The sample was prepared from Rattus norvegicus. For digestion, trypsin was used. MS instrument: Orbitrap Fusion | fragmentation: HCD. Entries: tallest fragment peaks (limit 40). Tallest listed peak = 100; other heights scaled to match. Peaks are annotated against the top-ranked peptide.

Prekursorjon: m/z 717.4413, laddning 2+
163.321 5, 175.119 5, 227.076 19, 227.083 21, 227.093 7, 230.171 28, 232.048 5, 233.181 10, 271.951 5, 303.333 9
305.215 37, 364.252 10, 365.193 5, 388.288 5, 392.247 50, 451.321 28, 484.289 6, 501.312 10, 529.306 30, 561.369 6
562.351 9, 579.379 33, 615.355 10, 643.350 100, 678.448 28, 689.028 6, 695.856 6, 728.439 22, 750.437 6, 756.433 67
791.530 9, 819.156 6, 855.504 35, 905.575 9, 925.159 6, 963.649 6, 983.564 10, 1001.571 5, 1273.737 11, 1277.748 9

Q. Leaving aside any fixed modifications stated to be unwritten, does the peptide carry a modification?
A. Yes, it carries a TMTpro tag on the N-terminus and a TMTpro tag on K7.

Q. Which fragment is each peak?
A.
451.32,y1 +K[TMTpro]
579.38,y2 +Q
678.45,y3 +V
791.53,y4 +I
905.58,y5 +N
392.25,b1 +[TMTpro]-S
529.31,b2 +H
643.35,b3 +N
756.43,b4 +I
855.50,b5 +V
983.56,b6 +Q
561.37,y2-H2O
562.35,y2-NH3
364.25,a1
501.31,a2
615.36,a3
728.44,a4
365.19,int. HNI
305.22,cleaved tag

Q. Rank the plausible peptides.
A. [TMTpro]-SHNIVQK[TMTpro], very strong

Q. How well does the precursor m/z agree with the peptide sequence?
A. Calculated m/z 717.4396 implies an error of +2.3 ppm.

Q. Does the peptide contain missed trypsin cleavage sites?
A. None were missed.

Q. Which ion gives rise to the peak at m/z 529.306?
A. The peak at m/z 529.306 is the ion b2, which here means the first 2 residues (SH), charge 1+.

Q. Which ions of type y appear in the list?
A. y1, y2, y3, y4 and y5.